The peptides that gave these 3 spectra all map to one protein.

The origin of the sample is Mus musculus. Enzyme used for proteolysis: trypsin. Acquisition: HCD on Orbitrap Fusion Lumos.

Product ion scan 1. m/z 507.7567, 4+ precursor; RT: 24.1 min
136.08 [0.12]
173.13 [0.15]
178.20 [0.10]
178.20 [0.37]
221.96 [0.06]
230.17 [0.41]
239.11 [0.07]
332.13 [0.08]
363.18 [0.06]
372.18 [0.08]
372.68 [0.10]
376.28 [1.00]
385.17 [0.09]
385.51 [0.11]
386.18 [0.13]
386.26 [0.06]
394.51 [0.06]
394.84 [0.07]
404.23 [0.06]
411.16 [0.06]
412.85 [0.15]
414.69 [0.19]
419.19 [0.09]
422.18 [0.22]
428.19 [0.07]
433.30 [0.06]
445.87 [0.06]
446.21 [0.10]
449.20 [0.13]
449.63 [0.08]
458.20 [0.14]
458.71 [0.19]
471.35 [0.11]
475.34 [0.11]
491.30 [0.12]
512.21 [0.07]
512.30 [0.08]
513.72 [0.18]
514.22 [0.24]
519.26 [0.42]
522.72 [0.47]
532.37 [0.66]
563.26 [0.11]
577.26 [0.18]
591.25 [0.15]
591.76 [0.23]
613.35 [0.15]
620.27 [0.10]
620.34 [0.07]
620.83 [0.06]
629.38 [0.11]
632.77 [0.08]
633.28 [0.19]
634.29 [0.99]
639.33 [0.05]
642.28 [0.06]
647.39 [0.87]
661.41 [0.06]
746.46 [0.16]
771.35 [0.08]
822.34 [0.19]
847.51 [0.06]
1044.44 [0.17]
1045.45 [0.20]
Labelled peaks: y1 +K(tmt) = 376.28, y2 +V = 475.34, y3 +G = 532.37, y4 +D = 647.39, y5 +V = 746.46, y6 +T = 847.51, b2 +(tmt)-SS = 404.23, b3 +D = 519.26, b4 +D = 634.29, b5 +H = 771.35, b5(2+) = 386.18, b6(2+) +G = 414.69, b7(2+) +S = 458.20, b8 +E = 1044.44, b8(2+) = 522.72, b9(2+) +H = 591.25, b9(3+) = 394.51, b10(3+) +T = 428.19, y4-H2O = 629.38, b7-H2O(2+) = 449.20, b8-H2O(2+) = 513.72, b10-H2O(2+) = 632.77, int. HT = 239.11, int. HGSE = 411.16, tag ion = 230.17, b9(3+) 13C = 394.84, b8 13C = 1045.45
Leading candidate: (tmt)-SSDDHGSEHTVDGVK(tmt) (near certain)

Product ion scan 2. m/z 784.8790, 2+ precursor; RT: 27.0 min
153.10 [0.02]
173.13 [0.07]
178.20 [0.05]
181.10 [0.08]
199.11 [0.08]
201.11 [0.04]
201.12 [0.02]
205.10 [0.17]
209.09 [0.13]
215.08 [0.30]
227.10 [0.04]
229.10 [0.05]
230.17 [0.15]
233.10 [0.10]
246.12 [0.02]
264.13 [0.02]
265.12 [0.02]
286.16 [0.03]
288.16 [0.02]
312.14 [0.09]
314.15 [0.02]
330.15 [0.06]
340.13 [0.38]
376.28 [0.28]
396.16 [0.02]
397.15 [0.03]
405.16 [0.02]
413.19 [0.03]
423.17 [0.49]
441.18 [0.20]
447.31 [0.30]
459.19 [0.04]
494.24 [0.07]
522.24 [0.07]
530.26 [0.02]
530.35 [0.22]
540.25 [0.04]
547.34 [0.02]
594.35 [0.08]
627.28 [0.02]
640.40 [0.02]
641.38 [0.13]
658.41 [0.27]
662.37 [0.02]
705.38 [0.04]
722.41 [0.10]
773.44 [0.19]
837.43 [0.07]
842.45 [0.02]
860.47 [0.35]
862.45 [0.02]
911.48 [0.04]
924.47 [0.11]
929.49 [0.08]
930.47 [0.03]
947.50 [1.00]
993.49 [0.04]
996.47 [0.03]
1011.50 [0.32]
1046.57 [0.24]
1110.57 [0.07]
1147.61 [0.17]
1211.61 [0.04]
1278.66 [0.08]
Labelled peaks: y1 +K(tmt) = 376.28, y2 +A = 447.31, y3 +M(ox) = 594.35, y4 +Q = 722.41, y5 +D = 837.43, y6 +S = 924.47, y7 +S = 1011.50, y8 +V = 1110.57, y9 +T = 1211.61, b2 +EP = 227.10, b4 +MT = 459.19, y3-CH4SO = 530.35, y4-CH4SO = 658.41, y4-NH3 = 705.38, y5-CH4SO = 773.44, y6-CH4SO = 860.47, y7-CH4SO = 947.50, y7-H2O = 993.49, y8-CH4SO = 1046.57, y9-CH4SO = 1147.61, y10-CH4SO = 1278.66, b2-H2O = 209.09, b3-H2O = 340.13, b4-H2O = 441.18, b5-H2O = 540.25, b6-H2O = 627.28, a2 = 199.11, a3 = 330.15, int. TVS = 288.16, tag ion = 230.17
Leading candidate: EPMTVSSDQM(ox)AK(tmt) (near certain)

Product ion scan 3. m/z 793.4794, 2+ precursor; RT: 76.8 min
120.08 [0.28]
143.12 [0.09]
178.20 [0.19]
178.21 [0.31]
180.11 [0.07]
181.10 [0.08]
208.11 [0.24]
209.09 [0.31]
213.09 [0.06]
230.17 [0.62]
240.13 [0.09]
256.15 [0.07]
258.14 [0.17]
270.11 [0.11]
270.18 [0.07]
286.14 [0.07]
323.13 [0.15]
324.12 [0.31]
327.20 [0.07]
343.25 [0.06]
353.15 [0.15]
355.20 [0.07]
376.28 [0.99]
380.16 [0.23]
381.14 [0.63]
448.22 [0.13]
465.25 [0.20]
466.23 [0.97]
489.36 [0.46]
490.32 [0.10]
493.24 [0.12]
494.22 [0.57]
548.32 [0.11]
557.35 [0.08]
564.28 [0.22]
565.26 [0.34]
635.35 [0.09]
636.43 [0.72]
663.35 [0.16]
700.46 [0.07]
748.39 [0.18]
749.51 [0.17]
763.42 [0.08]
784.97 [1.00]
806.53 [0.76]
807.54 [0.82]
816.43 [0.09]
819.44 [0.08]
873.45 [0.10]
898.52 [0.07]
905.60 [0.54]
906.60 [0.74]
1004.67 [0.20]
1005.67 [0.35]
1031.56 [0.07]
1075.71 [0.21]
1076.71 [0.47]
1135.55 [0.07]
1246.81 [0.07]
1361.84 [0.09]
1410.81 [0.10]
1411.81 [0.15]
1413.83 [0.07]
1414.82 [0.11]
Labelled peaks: y1 +K(tmt) = 376.28, y2 +L = 489.36, y3 +F = 636.43, y4 +I = 749.51, y5 +G = 806.53, y6 +V = 905.60, y7 +V = 1004.67, y8 +A = 1075.71, b2-H2O = 208.11, b2-NH3 = 209.09, b3-H2O = 323.13, b3-NH3 = 324.12, b4-H2O = 380.16, b4-NH3 = 381.14, b5-H2O = 493.24, b5-NH3 = 494.22, b6-H2O = 564.28, b6-NH3 = 565.26, b7-H2O = 663.35, b9-H2O = 819.44, int. PD = 213.09, int. PDG = 270.11, int. AVV = 270.18, int. DGI = 286.14, int. AVVG = 327.20, imm F = 120.08, tag ion = 230.17
Leading candidate: QPDGIAVVGIFLK(tmt) (near certain)

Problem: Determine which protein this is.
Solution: Carbonic anhydrase 3 (Ca3, P16015).

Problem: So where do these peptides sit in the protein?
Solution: SSDDHGSEHTVDGVK (99-113), QPDGIAVVGIFLK (136-148), EPMTVSSDQMAK (213-224).

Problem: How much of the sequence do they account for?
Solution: Coverage 15% (40/260 residues).